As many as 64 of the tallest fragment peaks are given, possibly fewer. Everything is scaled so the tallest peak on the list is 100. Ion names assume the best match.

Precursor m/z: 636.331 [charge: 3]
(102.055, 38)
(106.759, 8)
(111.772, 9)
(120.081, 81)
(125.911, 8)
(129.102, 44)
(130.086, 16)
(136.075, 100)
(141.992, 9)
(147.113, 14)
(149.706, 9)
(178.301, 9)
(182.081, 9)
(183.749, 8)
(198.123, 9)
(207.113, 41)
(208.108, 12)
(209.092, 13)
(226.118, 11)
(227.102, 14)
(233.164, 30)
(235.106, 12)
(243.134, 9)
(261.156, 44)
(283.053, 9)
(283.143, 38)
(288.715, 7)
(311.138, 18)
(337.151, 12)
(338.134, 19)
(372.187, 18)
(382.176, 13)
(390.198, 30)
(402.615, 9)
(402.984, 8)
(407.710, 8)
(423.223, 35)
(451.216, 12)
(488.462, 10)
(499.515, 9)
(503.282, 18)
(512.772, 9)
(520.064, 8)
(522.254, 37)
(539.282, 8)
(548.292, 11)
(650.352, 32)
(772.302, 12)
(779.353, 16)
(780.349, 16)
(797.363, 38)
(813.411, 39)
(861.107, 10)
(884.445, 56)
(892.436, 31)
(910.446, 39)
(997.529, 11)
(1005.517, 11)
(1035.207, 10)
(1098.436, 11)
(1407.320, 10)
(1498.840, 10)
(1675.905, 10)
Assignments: 147.113 y1 +K | 261.156 y2 +N | 390.198 y3 +E | 503.282 y4 +L | 650.352 y5 +F | 813.411 y6 +Y | 884.445 y7 +A | 997.529 y8 +L | 226.118 b2 +QP | 539.282 b5 +EIA | 797.363 b7 +EE | 910.446 b8 +L | 129.102 y1-H2O | 130.086 y1-NH3 | 372.187 y3-H2O | 208.108 b2-H2O | 209.092 b2-NH3 | 337.151 b3-H2O | 338.134 b3-NH3 | 451.216 b4-NH3 | 522.254 b5-NH3 | 779.353 b7-H2O | 780.349 b7-NH3 | 892.436 b8-H2O | 1005.517 b9-H2O | 198.123 a2 | 207.113 internal AY-CO | 227.102 internal PE | 235.106 internal AY | 243.134 internal EI | 283.143 internal YF-CO | 311.138 internal YF | 382.176 internal AYF | 102.055 imm. E | 120.081 imm. F | 136.075 imm. Y
Rank 1: QPEIAEELLAYFLENK
Confidence: 0.99
Other candidates: -
Calculated mass: 1905.9724 Da
Intensity explained: 77%
Protein match: Clathrin heavy chain (bma-chc-1, A0A0H5SLM6)
Precursor neutral mass: 1905.971 Da

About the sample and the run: The sample was taken from Brugia malayi. Recorded for this sample: material: whole worms; time: adult female; treatment: PNGase F deglycosylation in 18O water; extract: total tryptic peptides (no enrichment). Proteolytic enzyme: trypsin. Instrument and fragmentation method: Q Exactive, HCD.